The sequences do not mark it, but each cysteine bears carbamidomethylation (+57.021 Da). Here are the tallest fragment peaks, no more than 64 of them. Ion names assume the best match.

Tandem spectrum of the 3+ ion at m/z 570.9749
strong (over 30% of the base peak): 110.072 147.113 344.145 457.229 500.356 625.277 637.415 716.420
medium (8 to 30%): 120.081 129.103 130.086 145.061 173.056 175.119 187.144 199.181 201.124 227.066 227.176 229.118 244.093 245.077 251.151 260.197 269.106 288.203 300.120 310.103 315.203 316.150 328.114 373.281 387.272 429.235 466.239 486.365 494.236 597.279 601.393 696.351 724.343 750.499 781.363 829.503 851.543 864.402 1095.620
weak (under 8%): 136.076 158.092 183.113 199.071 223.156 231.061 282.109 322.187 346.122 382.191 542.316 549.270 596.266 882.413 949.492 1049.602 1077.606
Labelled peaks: 110.072 (imm H) | 129.103 (y1-H2O) | 130.086 (y1-NH3) | 145.061 (a2) | 147.113 (y1) | 173.056 (b2) | 187.144 (y3^2) | 244.093 (b3) | 260.197 (y2) | 322.187 (ALH internal) | 344.145 (LN[Deamidated]D internal) | 373.281 (y3) | 382.191 (LHM internal) | 457.229 (LN[Deamidated]DI internal) | 466.239 (a5) | 486.365 (y4) | 494.236 (b5) | 597.279 (a6) | 601.393 (y5) | 625.277 (b6) | 696.351 (a7) | 716.420 (y6) | 724.343 (b7) | 781.363 (b8) | 829.503 (y7) | 864.402 (b9-H2O) | 882.413 (b9)
Likeliest peptide: DGALHMVGTLN[Deamidated]DILIK
Posterior probability: 99%
PTMs: deamidation on N11 | Molecular formula: C75H127N19O24S | Error: +0.4 ppm | Intensity explained: 52% | Neutral mass: 1709.903 Da

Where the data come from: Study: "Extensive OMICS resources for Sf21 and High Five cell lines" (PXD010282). The study covers Spodoptera frugiperda and Trichoplusia ni. The peptides come from proteins digested with trypsin. Charge deconvolution was applied to those fragments whose charge was readable.